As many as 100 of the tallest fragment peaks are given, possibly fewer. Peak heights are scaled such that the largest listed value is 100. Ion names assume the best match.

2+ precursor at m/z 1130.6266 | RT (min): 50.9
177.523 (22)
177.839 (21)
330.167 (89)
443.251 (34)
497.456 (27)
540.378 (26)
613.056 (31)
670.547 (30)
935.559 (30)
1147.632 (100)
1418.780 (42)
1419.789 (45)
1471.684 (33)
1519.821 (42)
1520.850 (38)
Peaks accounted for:
y10	1147.63
b3	330.17
y13 13C	1419.79
y13	1418.78
y14	1519.82
b4	443.25
y8	935.56
Call: ITDILNATGTLPDLSALQYLK
Assignment confidence: 0.90
PTMs: none | Chemical formula: C102H170N24O33 | Monoisotopic mass: 2259.2362 Da | Share of listed intensity explained: 63% | Cleavages seen: 6 of 20 | Protein's organism: Flavobacterium johnsoniae | Neutral mass: 2259.239 Da | Order not shown by the fragments: I1-D3, L5-A7, G9-L11, P12-D13, L14-K21

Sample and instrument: Origin (species): Flavobacterium johnsoniae UW101. The sample: strain: UW101; extract: SDS-PAGE gel bands, trypsin digest. Enzyme used for proteolysis: trypsin. Note that the instrument was Orbitrap Fusion Lumos.